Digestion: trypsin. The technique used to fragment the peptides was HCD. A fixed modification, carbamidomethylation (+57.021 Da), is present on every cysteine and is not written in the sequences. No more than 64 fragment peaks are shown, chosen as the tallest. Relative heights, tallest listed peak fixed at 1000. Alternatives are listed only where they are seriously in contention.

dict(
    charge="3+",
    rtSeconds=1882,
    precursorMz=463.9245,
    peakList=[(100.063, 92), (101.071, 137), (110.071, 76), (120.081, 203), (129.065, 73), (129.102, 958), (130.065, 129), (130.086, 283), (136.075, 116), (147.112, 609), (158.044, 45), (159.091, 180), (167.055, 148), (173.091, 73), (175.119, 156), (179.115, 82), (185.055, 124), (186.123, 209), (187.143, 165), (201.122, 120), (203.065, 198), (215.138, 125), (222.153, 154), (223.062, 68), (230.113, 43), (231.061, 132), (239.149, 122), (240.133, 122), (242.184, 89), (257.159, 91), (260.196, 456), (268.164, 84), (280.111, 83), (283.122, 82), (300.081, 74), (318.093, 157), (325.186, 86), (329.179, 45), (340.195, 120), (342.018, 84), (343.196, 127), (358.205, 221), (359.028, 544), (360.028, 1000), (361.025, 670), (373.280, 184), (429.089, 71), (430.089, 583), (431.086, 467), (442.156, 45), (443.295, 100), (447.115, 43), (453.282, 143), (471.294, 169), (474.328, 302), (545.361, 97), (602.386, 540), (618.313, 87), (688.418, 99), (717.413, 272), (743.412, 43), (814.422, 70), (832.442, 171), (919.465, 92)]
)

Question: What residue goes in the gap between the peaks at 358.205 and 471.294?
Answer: The match is leucine or isoleucine (L/I): gap 113.089, residue mass 113.084.

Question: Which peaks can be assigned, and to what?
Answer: y_1 +K (147.112), y_2 +L (260.196), y_3 +I (373.280), y_3^2 (187.143), y_4 +T (474.328), y_5 +A (545.361), y_6 +G (602.386), y_7 +D (717.413), y_8 +N[+0.9840] (832.442), y_9 +S (919.465), b_2 +GK (186.123), b_3 +A (257.159), b_4 +T (358.205), b_5 +I (471.294), y_1-H2O (129.102), y_1-NH3 (130.086), y_2-H2O (242.184), y_8-H2O (814.422), b_3-H2O (239.149), b_3-NH3 (240.133), b_3-H2O^2 (120.081), b_4-H2O (340.195), b_5-H2O (453.282), a_5 (443.295), internal-GAT (230.113), internal-SN[+0.9840]D-H2O (300.081), internal-SN[+0.9840]D (318.093), internal-GATI (343.196)

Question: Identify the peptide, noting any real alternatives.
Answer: {"GKATISN[+0.9840]DGATILK": "99%"}

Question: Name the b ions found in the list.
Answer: b2, b3, b4 and b5.

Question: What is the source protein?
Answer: T-complex protein 1 subunit eta (CCT7, Q99832), residues 54 to 67.